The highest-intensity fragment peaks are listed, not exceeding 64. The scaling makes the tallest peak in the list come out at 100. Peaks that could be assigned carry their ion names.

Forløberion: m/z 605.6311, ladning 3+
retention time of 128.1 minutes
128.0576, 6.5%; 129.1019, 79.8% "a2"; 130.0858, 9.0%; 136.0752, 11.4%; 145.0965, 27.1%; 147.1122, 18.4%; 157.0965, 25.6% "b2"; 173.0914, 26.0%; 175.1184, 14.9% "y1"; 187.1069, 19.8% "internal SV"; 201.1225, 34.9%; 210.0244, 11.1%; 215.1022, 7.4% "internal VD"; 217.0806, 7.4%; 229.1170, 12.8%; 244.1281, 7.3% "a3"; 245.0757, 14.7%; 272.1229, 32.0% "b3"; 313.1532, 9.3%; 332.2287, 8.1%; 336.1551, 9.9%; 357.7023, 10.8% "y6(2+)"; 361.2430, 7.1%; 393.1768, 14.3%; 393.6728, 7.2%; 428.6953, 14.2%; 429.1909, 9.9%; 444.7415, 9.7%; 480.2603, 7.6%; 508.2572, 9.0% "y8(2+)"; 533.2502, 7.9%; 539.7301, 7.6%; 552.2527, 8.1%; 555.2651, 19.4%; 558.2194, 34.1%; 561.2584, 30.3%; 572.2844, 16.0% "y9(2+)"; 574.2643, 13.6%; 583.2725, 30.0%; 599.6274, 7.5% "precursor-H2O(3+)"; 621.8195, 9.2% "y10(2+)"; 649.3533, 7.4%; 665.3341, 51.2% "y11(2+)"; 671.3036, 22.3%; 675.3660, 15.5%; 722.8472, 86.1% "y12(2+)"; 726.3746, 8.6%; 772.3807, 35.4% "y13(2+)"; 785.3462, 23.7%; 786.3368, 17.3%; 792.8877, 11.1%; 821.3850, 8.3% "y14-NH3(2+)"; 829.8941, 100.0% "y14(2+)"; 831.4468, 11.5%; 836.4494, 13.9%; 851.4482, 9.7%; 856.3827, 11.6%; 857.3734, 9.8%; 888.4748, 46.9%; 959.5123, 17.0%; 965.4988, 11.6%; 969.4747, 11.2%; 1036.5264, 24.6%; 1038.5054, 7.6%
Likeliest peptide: GVDVDSVQWDAQRPSR, 0.99
PTMs: none | Calculated monoisotopic mass: 1813.8707 Da | Error: +0.4 ppm | Intensity explained: 42% | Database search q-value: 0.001 | Precursor neutral mass: 1813.871 Da

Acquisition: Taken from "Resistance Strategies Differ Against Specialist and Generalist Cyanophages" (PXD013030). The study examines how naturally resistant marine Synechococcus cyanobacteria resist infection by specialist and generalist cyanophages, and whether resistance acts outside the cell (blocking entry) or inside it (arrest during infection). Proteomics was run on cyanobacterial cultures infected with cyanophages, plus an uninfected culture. Conditions of this sample: organism: Synechococcus; treatment: cyanophage infection. The digest was prepared with trypsin. Spectra were recorded on Q Exactive using HCD fragmentation.